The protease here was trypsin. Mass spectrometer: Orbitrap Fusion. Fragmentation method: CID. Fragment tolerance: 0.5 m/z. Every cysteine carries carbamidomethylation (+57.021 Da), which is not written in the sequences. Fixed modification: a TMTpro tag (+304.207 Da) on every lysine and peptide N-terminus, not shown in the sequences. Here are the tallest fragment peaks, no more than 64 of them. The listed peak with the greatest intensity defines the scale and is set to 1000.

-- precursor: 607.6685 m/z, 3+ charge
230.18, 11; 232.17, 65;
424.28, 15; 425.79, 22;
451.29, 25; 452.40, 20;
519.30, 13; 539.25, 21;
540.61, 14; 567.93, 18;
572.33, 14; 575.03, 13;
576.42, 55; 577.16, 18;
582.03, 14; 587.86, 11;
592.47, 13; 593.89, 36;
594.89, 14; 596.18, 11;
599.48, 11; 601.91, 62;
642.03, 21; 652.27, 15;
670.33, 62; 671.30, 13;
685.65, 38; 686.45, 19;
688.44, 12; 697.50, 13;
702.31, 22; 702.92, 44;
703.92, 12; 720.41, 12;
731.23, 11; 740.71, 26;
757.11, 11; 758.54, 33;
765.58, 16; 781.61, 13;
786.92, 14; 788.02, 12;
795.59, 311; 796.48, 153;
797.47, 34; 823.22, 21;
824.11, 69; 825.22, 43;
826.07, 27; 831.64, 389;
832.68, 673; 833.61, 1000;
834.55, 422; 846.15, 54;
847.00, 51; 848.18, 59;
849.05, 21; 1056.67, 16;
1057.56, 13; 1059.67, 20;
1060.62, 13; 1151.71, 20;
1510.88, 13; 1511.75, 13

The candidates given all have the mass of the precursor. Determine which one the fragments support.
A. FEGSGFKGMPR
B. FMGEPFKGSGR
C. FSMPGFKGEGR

Best fit: C

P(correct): 99%
What each peak is:
mz,ion
232.17,y2
425.79,y5++
1151.71,y8
576.42,y8++
642.03,y9++
685.65,y10++
539.25,b2
670.33,b3
702.31,b7++
795.59,b9++
824.11,b10++
601.91,prec-H2O+++
671.30,b3 iso1